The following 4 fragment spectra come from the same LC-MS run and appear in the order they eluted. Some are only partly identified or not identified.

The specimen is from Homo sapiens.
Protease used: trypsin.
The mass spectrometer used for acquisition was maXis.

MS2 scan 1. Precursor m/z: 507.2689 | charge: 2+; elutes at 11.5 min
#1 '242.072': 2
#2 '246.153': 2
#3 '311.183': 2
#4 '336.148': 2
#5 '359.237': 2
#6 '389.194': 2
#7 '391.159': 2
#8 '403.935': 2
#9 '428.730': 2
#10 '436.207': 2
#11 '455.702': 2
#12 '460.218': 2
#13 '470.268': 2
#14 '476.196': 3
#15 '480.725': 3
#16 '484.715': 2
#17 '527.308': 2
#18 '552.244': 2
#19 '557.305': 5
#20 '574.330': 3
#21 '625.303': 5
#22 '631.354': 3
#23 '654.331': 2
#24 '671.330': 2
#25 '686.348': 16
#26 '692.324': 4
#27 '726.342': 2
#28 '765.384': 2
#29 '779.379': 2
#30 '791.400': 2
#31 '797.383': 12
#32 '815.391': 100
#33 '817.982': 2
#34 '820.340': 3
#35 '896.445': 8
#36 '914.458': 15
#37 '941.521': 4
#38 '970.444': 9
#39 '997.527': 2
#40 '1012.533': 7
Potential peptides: {"VVEESE(-18.01)LAR": "65%", "VVEES(-18.01)ELAR": "20%"}
The fragments leave the site open.
Measured neutral mass: 1012.523 Da
Labelled peaks, taking the likeliest candidate:
246.153,y2
359.237,y3
470.268,y4
557.305,y5
686.348,y6
797.383,y7-H2O
815.391,y7
896.445,y8-H2O
914.458,y8

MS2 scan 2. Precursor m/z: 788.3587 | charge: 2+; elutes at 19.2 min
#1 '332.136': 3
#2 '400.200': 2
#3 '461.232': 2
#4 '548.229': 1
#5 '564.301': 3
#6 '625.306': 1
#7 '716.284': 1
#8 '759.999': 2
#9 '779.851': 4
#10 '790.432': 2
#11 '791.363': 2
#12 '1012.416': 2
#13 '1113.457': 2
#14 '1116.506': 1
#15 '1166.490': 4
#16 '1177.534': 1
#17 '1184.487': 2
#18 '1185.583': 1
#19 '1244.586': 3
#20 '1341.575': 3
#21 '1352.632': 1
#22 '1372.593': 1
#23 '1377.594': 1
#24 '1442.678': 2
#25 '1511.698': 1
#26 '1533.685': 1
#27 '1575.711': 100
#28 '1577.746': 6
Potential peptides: {"HPD(-18.01)EAAFFDTASTGK": "35%", "another sequence or form": "65%"}
Measured neutral mass: 1574.703 Da
Labelled peaks:
332.136,b3
548.229,b10-H2O++
564.301,y6
779.851,precursor-NH3++
1012.416,b9
1113.457,b10
1166.490,b11-H2O
1184.487,b11
1244.586,y12
1341.575,y13
1372.593,b13
1575.711,precursor

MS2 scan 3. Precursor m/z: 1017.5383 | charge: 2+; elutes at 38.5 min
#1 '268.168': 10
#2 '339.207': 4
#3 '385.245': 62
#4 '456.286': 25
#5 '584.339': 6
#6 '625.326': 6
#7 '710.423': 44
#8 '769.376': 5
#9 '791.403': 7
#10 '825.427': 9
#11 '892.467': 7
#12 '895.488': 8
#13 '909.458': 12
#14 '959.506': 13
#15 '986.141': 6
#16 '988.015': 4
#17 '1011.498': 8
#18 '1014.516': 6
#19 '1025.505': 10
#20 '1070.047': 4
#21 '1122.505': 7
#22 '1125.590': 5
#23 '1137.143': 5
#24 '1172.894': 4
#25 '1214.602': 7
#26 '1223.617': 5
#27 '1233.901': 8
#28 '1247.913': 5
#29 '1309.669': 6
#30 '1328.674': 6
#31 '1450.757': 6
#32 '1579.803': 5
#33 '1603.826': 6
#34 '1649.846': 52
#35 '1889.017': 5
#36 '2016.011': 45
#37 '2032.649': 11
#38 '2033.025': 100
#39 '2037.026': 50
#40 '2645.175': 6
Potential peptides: {"ITYYHLSFPTNIQAPAVV": "90%"}
Modifications: none; Error: -0.1 ppm; Measured neutral mass: 2033.062 Da
Labelled peaks:
268.168,int. PAV
385.245,y4
456.286,y5
584.339,y6
791.403,b6
825.427,b14++
895.488,y9-NH3
909.458,b16++
1025.505,b8
1223.617,b10
1450.757,b12
1649.846,b14

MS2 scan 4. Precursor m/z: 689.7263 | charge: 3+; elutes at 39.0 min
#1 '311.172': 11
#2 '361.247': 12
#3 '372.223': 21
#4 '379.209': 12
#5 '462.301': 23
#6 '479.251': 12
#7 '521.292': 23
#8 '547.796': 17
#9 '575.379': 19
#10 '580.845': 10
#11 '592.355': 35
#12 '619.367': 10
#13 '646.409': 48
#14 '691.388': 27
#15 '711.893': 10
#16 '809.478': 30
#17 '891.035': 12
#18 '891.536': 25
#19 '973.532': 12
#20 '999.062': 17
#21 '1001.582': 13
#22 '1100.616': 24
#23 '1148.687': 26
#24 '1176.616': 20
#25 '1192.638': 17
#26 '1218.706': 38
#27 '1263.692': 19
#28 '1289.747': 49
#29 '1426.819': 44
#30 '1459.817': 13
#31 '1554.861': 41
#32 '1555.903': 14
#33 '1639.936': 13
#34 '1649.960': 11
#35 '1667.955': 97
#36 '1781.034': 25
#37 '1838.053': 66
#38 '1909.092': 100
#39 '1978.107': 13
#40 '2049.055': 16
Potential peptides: {"ASAGLLGAHAAAIT(-18.01)AYALTLTK": "70%", "another sequence or form": "30%"}
Measured neutral mass: 2066.157 Da
Labelled peaks:
361.247,y3
379.209,int. LGAH
462.301,y4
575.379,y5
646.409,y6
809.478,y7
891.035,y18++
891.536,y18++ isotope
973.532,b12-H2O
1218.706,y12
1289.747,y13
1426.819,y14
1554.861,y16
1649.960,y17-H2O
1667.955,y17
1781.034,y18
1838.053,y19
1909.092,y20
1978.107,y21-H2O